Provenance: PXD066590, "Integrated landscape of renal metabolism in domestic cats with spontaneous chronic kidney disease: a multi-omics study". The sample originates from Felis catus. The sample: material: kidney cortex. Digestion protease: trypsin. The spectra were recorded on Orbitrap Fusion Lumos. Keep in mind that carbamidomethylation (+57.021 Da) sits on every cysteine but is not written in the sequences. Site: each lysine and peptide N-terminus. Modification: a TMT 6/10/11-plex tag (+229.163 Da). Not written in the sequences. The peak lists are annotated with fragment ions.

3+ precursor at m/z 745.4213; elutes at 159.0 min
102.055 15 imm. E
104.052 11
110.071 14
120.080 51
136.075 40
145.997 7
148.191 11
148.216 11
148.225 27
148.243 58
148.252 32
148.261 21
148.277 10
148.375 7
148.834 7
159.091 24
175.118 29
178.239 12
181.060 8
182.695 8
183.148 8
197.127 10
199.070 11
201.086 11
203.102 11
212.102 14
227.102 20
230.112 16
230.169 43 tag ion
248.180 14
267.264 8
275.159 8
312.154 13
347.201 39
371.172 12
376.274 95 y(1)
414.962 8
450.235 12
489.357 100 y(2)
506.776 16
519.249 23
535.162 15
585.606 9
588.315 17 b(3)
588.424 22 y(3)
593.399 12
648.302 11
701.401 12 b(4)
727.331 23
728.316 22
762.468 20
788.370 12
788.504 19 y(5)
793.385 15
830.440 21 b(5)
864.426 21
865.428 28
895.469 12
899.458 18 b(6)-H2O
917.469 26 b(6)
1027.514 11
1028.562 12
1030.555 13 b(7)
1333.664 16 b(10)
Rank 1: QTELESLSSELAEVLK
Estimated confidence: 99%
Next best: none close
Mods: only the fixed ones; Molecular formula: C92[13C]8H170N20[15N]2O34; Calculated mass: 2233.2459 Da; Error: -1.7 ppm; Matched intensity: 32%; Bonds covered: 10 of 15; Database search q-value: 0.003; Protein: GRIP domain-containing protein (GOLGA4, A0ABI7WRJ9); Location: 733-748; Precursor neutral mass: 2233.242 Da